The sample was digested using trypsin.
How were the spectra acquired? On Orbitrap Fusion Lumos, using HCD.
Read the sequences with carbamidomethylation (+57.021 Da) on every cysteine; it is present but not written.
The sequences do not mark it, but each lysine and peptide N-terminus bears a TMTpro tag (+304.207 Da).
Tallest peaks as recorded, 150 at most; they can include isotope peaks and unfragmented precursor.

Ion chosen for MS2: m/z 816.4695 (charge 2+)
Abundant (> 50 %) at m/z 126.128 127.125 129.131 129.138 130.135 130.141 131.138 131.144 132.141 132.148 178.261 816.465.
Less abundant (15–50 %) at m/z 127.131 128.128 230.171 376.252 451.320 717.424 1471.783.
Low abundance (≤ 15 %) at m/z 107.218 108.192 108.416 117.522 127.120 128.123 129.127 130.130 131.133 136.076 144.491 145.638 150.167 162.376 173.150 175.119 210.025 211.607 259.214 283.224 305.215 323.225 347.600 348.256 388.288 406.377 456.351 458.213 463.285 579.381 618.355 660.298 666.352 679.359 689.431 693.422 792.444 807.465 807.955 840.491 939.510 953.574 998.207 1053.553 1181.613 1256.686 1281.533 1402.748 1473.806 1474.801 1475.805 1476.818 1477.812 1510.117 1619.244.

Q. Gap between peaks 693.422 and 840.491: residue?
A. Delta = 147.069; match: phenylalanine (F) (residue mass 147.068).

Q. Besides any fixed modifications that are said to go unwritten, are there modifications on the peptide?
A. None to report.

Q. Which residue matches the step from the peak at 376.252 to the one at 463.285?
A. The distance between the peaks is 87.033, which fits the residue mass of serine (S), 87.032.

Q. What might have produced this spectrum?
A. ASSELFNQK
How sure: very strong

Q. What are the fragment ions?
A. tag reporter 126.13 | tag reporter 127.12 | tag reporter 127.13 | tag reporter 127.13 | tag reporter 128.12 | tag reporter 128.13 | tag reporter 129.13 | tag reporter 129.13 | tag reporter 129.14 | tag reporter 130.13 | tag reporter 130.14 | tag reporter 130.14 | tag reporter 131.13 | tag reporter 131.14 | tag reporter 131.14 | tag reporter 132.14 | tag reporter 132.15 | tag ion 305.22 | a1 348.26 | b1 376.25 | y1 451.32 | b2 463.29 | y2 579.38 | b4 679.36 | y3 693.42 | b5 792.44 | parent-H2O++ 807.47 | parent-NH3++ 807.96 | parent++ 816.47 | y4 840.49 | b6 939.51 | y5 953.57 | b7 1053.55 | b8 1181.61 | y8 1256.69